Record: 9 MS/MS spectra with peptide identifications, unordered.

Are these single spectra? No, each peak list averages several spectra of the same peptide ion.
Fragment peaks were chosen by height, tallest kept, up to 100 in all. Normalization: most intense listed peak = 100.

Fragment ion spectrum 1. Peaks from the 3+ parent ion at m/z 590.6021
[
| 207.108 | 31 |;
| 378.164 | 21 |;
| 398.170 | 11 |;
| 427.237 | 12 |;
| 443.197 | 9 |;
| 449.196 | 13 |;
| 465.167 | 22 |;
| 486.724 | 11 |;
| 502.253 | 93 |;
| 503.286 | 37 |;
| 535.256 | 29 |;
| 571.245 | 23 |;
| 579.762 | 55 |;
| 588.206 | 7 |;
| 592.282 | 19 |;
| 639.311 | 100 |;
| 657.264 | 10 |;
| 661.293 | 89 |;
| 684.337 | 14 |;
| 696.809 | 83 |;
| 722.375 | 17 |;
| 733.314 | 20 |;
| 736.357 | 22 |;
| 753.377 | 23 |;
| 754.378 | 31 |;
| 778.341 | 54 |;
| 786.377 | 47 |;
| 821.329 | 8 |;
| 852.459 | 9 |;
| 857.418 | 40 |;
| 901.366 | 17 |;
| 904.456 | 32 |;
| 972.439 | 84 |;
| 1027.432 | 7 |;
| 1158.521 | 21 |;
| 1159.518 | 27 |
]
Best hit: DVYAYWDAFHPTER [firm]
Mods: none | Monoisotopic mass: 1768.7845 Da
Peak identities: b3 at 378.164 | int(YAY) at 398.170 | b4 at 449.196 | int(YWD) at 465.167 | y8++ at 486.724 | y4 at 502.253 | y9-NH3++ at 571.245 | y9++ at 579.762 | y5 at 639.311 | y10++ at 661.293 | y11++ at 696.809 | y12++ at 778.341 | y6 at 786.377 | y7 at 857.418 | y8 at 972.439 | y9 at 1158.521 | y9 13C at 1159.518

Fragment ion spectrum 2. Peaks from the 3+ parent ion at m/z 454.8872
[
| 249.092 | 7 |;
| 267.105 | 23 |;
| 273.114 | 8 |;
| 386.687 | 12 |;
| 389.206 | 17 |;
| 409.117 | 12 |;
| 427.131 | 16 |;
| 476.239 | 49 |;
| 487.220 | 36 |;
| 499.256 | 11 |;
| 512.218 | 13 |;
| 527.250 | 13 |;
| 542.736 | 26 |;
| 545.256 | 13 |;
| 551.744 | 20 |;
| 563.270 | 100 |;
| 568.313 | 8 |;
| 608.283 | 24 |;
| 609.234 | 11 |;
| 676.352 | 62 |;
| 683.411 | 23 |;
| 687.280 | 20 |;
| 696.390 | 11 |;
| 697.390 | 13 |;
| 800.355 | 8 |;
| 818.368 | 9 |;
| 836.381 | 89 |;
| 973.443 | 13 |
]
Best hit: FIEHC[+57.0215]LSSVDR [firm]
Mods: carbamidomethylation on C5 | Monoisotopic mass: 1361.6398 Da
Peak identities: int(EH-H2O) at 249.092 | int(EH) at 267.105 | y2-NH3 at 273.114 | y3 at 389.206 | int(EHC[+57.0215]-H2O) at 409.117 | int(EHC[+57.0215]) at 427.131 | y4 at 476.239 | y8++ at 487.220 | a4 at 499.256 | b4 at 527.250 | y9-H2O++ at 542.736 | y5-H2O at 545.256 | y9++ at 551.744 | y5 at 563.270 | y10++ at 608.283 | y6 at 676.352 | b5 at 687.280 | b6 at 800.355 | y7-H2O at 818.368 | y7 at 836.381 | y8 at 973.443

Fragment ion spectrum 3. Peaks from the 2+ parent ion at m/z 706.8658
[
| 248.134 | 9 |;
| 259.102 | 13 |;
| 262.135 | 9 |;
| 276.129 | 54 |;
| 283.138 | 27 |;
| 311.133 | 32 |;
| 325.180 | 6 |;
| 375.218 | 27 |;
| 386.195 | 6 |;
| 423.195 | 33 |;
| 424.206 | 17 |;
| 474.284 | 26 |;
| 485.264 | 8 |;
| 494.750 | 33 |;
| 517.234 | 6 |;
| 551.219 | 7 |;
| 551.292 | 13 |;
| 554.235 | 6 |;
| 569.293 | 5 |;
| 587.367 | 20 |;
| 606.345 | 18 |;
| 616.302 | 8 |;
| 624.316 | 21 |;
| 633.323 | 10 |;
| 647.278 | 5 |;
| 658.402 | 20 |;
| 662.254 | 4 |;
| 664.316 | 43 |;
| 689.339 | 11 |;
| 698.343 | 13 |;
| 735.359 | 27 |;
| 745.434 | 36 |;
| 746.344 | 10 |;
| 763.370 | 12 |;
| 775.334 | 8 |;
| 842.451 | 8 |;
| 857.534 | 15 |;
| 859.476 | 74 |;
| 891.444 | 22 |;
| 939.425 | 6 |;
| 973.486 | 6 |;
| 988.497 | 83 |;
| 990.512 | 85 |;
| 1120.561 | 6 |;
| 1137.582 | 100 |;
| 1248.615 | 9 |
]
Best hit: FQFMNSALVLDK [firm]
Mods: none | Monoisotopic mass: 1411.7170 Da
Peak identities: a2 at 248.134 | b2-NH3 at 259.102 | y2 at 262.135 | b2 at 276.129 | y3 at 375.218 | int(NSAL) at 386.195 | b3 at 423.195 | b3 13C at 424.206 | y4 at 474.284 | b4 at 554.235 | y10++ at 569.293 | y5 at 587.367 | y11-H2O++ at 624.316 | y11++ at 633.323 | y6 at 658.402 | p-NH3++ at 698.343 | y7 at 745.434 | y8-NH3 at 842.451 | y8 at 859.476 | b8 at 939.425 | y9-NH3 at 973.486 | y9 at 990.512 | y10-NH3 at 1120.561 | y10 at 1137.582

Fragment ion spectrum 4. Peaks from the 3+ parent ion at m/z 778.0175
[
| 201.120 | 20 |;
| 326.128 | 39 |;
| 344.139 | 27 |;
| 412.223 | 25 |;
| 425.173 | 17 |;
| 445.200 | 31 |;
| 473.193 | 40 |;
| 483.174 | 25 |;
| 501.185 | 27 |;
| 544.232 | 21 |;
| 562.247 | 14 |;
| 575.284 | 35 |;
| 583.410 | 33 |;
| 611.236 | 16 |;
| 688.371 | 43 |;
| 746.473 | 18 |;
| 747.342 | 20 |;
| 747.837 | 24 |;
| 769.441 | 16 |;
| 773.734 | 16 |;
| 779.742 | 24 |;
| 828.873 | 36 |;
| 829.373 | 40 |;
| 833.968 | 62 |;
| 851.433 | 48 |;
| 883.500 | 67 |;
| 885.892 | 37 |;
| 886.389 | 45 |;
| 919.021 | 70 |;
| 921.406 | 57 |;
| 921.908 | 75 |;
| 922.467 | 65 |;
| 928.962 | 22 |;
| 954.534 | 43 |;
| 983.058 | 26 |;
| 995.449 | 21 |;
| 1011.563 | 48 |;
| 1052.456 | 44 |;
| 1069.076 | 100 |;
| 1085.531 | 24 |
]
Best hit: EVDFANYFC[+57.0215]TYAYLYHQK [firm]
Mods: carbamidomethylation on C9 | Monoisotopic mass: 2331.0307 Da
Peak identities: a2 at 201.120 | b3-H2O at 326.128 | b3 at 344.139 | y3 at 412.223 | int(NYF) at 425.173 | b4-H2O at 473.193 | b5-H2O at 544.232 | b5 at 562.247 | y4 at 575.284 | y5 at 688.371 | y11++ at 747.342 | y11++ 13C at 747.837 | y12++ at 828.873 | y12++ 13C at 829.373 | y6 at 851.433 | y13++ at 885.892 | y13++ 13C at 886.389 | y14++ at 921.406 | y14++ 13C at 921.908 | y7 at 922.467 | y16++ at 1052.456 | y8 at 1085.531

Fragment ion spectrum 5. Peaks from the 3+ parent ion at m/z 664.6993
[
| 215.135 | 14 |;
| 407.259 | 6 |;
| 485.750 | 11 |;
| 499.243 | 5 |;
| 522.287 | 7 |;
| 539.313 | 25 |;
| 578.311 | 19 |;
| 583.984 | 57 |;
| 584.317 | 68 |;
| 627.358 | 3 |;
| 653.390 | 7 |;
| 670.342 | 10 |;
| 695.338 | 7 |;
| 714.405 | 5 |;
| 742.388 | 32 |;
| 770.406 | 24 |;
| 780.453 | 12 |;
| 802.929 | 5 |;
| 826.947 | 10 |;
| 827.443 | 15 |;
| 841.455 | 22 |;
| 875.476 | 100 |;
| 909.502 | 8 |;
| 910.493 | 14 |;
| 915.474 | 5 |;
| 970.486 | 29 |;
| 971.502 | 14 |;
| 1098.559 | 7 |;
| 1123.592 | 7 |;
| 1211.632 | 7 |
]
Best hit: EIPLSLQLQEVDMVLHK [firm]
Mods: none | Monoisotopic mass: 1991.0761 Da
Peak identities: a2 at 215.135 | y8++ at 485.750 | int(QLQE) at 499.243 | b5-H2O at 522.287 | int(PLSLQ) at 539.313 | y15+++ at 583.984 | y15+++ 13C at 584.317 | y5 at 627.358 | b6 at 653.390 | y11++ at 670.342 | y6 at 742.388 | y13++ at 770.406 | y14++ at 826.947 | y14++ 13C at 827.443 | y7 at 841.455 | y15++ at 875.476 | y8 at 970.486 | y8 13C at 971.502 | y9 at 1098.559 | y10 at 1211.632

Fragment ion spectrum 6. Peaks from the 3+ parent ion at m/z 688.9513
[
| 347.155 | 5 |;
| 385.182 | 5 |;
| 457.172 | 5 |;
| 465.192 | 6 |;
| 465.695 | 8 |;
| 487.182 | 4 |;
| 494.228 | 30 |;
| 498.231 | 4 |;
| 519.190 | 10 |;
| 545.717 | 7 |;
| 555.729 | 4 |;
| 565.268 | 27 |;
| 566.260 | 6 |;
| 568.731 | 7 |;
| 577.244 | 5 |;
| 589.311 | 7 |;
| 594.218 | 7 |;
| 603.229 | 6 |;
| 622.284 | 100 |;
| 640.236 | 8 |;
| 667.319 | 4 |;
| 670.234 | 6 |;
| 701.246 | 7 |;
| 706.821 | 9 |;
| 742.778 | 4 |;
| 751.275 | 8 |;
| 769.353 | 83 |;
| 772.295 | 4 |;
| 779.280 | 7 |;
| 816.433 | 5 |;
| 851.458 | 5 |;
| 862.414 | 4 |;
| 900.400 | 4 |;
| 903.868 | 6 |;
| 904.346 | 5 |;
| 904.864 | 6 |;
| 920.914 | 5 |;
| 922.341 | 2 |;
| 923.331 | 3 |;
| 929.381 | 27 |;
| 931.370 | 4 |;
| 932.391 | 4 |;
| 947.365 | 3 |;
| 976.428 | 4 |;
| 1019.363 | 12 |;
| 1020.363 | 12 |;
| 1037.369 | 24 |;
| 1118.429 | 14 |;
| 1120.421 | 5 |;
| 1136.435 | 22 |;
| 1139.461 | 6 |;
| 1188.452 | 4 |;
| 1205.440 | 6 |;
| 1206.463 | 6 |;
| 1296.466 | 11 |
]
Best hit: EEYEHYADVC[+57.0215]FGAFGDR [firm]
Mods: carbamidomethylation on C10 | Monoisotopic mass: 2063.8320 Da
Peak identities: y7++ at 385.182 | y8++ at 465.192 | int(HYAD) at 487.182 | y4 at 494.228 | b8++ at 519.190 | y5 at 565.268 | b9++ at 568.731 | y6 at 622.284 | b5-H2O at 670.234 | y7 at 769.353 | y15++ at 903.868 | b7-H2O at 904.346 | b7 at 922.341 | y8 at 929.381 | b8-H2O at 1019.363 | b8-H2O 13C at 1020.363 | b8 at 1037.369 | b9-H2O at 1118.429 | b9 at 1136.435 | b10 at 1296.466

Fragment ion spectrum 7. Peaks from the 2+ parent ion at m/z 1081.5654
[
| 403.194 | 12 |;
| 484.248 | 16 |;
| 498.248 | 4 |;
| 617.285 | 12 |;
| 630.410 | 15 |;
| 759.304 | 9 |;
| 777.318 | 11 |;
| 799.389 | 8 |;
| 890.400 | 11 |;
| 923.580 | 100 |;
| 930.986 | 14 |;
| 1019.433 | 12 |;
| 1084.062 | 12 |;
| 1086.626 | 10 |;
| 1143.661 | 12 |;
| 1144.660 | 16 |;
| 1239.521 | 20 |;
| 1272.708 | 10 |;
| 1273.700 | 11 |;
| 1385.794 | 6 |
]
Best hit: GMITVDC[+57.0215]IEGYPPVSLLLGK [good]
Mods: carbamidomethylation on C7 | Monoisotopic mass: 2161.1163 Da
Peak identities: b4 at 403.194 | b5-H2O at 484.248 | b6 at 617.285 | y6 at 630.410 | b7-H2O at 759.304 | b7 at 777.318 | b8 at 890.400 | y9 at 923.580 | y17++ at 930.986 | b9 at 1019.433 | y10 at 1086.626 | y11 at 1143.661 | y11 13C at 1144.660 | b11 at 1239.521 | y12 at 1272.708 | y12 13C at 1273.700 | y13 at 1385.794

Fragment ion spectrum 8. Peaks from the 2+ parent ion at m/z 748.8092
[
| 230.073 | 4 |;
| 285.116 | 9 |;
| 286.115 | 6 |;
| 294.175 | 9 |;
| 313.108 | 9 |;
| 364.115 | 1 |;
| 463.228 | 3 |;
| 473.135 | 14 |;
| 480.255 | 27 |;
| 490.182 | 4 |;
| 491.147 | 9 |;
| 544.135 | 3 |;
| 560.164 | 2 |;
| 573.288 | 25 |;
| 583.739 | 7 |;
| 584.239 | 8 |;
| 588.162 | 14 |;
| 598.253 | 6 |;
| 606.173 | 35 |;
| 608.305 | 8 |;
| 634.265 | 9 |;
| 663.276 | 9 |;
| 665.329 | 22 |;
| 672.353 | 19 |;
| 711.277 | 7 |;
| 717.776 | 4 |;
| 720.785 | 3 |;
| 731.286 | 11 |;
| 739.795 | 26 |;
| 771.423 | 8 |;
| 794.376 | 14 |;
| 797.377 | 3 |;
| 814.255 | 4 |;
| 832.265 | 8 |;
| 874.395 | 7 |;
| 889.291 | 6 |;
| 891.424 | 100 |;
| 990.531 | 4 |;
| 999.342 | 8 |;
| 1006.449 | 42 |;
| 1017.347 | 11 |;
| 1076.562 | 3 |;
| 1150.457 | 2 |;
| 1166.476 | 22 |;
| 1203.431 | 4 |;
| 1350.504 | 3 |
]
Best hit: GDGTC[+57.0215]DPEGQWFK [firm]
Mods: carbamidomethylation on C5 | Monoisotopic mass: 1495.6038 Da
Peak identities: b3 at 230.073 | y2 at 294.175 | b4-H2O at 313.108 | y3-NH3 at 463.228 | b5-H2O at 473.135 | y3 at 480.255 | b5 at 491.147 | y9++ at 583.739 | y9++ 13C at 584.239 | b6-H2O at 588.162 | int(PEGQW) at 598.253 | b6 at 606.173 | y4 at 608.305 | y10++ at 634.265 | y5 at 665.329 | y12-H2O++ at 711.277 | p-H2O++ at 739.795 | y6 at 794.376 | b8-H2O at 814.255 | b8 at 832.265 | y7-NH3 at 874.395 | b9 at 889.291 | y7 at 891.424 | b10-H2O at 999.342 | y8 at 1006.449 | b10 at 1017.347 | y9 at 1166.476 | b11 at 1203.431 | b12 at 1350.504

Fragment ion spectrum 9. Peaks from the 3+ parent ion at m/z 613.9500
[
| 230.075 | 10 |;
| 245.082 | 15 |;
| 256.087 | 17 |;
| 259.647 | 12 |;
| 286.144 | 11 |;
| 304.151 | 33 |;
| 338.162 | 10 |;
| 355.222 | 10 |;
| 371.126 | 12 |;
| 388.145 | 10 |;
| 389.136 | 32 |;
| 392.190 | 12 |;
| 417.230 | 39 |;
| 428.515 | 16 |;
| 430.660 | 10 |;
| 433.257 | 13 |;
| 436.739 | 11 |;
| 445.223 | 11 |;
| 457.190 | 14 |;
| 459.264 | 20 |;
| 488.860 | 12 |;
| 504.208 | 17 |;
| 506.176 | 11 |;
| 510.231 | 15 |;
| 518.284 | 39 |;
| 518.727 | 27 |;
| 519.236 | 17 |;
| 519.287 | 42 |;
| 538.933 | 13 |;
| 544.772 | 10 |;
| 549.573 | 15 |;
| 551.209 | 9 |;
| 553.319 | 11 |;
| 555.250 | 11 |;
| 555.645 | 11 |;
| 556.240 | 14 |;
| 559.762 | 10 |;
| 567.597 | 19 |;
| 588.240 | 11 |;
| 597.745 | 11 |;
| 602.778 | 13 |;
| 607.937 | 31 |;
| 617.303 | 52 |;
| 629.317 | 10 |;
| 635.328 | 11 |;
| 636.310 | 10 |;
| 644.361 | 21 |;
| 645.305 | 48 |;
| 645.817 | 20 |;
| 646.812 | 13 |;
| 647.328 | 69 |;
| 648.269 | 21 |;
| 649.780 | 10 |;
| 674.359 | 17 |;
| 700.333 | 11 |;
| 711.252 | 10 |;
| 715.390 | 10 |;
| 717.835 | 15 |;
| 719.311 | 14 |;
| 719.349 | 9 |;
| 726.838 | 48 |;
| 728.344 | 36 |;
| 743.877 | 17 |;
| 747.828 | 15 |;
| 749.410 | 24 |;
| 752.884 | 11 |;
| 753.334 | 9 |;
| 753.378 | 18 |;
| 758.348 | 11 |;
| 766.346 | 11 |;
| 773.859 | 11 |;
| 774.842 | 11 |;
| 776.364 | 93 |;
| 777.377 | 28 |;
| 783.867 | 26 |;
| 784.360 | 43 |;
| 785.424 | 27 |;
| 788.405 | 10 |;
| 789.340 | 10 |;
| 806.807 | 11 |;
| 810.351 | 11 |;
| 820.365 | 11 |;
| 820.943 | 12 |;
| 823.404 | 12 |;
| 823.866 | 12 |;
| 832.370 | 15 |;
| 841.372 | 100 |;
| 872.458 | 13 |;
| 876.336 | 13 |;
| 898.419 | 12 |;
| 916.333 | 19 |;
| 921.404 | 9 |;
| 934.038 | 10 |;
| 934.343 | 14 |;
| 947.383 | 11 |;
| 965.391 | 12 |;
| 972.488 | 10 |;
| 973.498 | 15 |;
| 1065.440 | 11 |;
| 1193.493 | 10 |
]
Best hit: GTDNYDRELEETIER [firm]
Mods: none | Monoisotopic mass: 1838.8282 Da
Peak identities: b3-H2O at 256.087 | y4++ at 259.647 | y2-H2O at 286.144 | y2 at 304.151 | b4-NH3 at 371.126 | b4 at 388.145 | y3 at 417.230 | y7++ at 445.223 | y4 at 518.284 | b5 at 551.209 | b10-H2O++ at 588.240 | p-H2O+++ at 607.937 | y5-H2O at 629.317 | y10-H2O++ at 636.310 | y10++ at 645.305 | y10++ 13C at 645.817 | y5 at 647.328 | y11-H2O++ at 717.835 | y11++ at 726.838 | y6-H2O at 758.348 | y12-H2O++ at 774.842 | y6 at 776.364 | y6 13C at 777.377 | y12++ at 783.867 | y12++ 13C at 784.360 | y13-H2O++ at 832.370 | y13++ at 841.372 | b8-NH3 at 934.343 | b10 at 1193.493

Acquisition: The specimen is from Zea mays. Precursor fragmentation: CID.